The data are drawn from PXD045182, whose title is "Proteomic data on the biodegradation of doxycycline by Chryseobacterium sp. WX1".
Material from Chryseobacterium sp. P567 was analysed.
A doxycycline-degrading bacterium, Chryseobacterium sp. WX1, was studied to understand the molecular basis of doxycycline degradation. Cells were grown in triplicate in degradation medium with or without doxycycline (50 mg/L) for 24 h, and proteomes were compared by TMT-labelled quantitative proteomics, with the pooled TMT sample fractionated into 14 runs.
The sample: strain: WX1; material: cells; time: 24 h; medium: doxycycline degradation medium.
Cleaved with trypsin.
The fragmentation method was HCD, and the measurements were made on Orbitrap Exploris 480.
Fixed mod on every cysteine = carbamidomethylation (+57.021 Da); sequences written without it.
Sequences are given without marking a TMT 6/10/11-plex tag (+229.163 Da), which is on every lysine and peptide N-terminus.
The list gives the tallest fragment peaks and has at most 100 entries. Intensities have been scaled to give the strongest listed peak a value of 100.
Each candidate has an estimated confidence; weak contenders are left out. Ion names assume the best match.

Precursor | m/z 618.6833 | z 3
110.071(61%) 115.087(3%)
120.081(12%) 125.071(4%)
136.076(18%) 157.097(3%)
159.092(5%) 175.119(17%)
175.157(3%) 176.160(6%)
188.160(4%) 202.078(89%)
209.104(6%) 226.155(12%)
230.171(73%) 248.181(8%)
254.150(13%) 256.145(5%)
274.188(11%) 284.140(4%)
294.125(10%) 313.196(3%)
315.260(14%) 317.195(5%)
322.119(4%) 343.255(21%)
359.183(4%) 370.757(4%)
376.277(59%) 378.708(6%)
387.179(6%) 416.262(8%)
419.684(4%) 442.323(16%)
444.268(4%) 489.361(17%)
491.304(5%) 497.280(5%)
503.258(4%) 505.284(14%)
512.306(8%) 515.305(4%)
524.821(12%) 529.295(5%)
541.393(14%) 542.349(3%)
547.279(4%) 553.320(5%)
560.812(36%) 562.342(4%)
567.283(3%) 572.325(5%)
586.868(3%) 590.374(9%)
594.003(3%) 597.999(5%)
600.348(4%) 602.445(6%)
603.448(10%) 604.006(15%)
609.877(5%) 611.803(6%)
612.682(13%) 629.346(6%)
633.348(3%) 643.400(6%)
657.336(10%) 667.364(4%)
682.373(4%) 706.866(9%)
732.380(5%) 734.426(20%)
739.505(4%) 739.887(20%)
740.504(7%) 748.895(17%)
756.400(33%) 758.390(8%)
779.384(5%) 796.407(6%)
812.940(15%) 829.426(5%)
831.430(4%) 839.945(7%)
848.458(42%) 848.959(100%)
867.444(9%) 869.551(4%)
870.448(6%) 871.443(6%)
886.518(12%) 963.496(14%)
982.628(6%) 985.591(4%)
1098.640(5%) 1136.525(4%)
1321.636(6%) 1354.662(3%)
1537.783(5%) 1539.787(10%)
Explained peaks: cleaved tag at 230.171; a1 at 315.260; b1 at 343.255; y1 at 376.277; b2 at 442.323; y2 at 491.304; b3 at 541.393; y3 at 562.342; prec-H2O+++ at 612.682; y11++ at 657.336; y12++ at 706.866; y5 at 734.426; y13++ at 756.400; y6 at 871.443
Possible sequences:
1. IVVSQGLGDATADK with a sodium ion in place of a proton (+21.982 Da) (unlocalised)	fairly high, 90%
Protein match: Large ribosomal subunit protein uL5 (rplE, A0A1Z3W7G2)